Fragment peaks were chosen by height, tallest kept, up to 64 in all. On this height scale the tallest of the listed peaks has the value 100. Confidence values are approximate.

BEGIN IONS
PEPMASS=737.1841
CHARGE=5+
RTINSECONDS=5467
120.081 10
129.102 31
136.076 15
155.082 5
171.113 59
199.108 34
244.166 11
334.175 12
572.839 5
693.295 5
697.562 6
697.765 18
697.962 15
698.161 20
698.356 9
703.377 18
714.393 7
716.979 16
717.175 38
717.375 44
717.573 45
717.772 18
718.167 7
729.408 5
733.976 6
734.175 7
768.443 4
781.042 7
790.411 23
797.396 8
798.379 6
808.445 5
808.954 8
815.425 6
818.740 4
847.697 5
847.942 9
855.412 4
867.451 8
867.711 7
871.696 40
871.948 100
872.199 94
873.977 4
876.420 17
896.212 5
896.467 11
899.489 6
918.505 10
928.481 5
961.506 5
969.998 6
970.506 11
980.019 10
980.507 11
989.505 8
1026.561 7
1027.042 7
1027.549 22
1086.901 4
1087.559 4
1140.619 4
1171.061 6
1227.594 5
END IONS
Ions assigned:
244.17 → y2 +PK
703.38 → y7
790.41 → y8 +S
918.51 → y9 +K
572.84 → y11 2+ +IL
697.56 → y32 5+
199.11 → b2 +TP
129.10 → y1-H2O
171.11 → a2
120.08 → imm. F
697.77 → y32 5+ isotope
697.96 → y32 5+ 2nd isotope
698.16 → y32 5+ 3rd isotope
Peptide call: TPPEDC[Carbamidomethyl]EGPFRPAEILKEGSVLDILKSPGFASPK
Confidence: 60%
Alternative assignments: something else 40%
Measured neutral mass: 3680.884 Da

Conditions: The origin of the sample is Homo sapiens. Experimental condition: extract: whole proteome; method: triplex SILAC (light/medium/heavy), basic reversed-phase fractionation, Q Exactive; silac mix: light DMSO, medium lenalidomide 1 uM, heavy lenalidomide 10 uM; fraction: 05. Protein cleavage by trypsin. Fragmented by HCD.